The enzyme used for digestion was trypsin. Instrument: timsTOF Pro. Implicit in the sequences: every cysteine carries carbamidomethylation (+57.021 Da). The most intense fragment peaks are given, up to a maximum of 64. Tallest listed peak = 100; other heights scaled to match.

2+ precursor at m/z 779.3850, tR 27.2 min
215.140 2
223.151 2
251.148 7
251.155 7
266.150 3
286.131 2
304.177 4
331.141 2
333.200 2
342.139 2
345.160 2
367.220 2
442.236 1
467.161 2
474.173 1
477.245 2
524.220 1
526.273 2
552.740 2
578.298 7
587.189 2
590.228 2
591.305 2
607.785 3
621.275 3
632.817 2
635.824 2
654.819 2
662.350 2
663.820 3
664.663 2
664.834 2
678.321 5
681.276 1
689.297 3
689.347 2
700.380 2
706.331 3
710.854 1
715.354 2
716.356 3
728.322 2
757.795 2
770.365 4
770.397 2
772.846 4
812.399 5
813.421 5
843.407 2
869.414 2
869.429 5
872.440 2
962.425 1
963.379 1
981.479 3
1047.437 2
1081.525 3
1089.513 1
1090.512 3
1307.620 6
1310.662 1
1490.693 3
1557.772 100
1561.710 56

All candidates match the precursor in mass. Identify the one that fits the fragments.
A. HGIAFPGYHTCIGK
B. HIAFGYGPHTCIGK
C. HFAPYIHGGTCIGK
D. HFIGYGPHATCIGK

HIAFGYGPHTCIGK, candidate B.

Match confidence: 99%
Assigned peaks: 251.15 b2, 304.18 b3-H2O, 477.25 y4, 526.27 b5, 578.30 y5, 621.28 b11^2, 689.35 b6, 706.33 b13^2, 710.85 y13^2, 715.35 y6, 770.37 parent-H2O^2, 812.40 y7, 843.41 b8, 869.43 y8, 1081.53 b10, 1089.51 y10, 1307.62 y12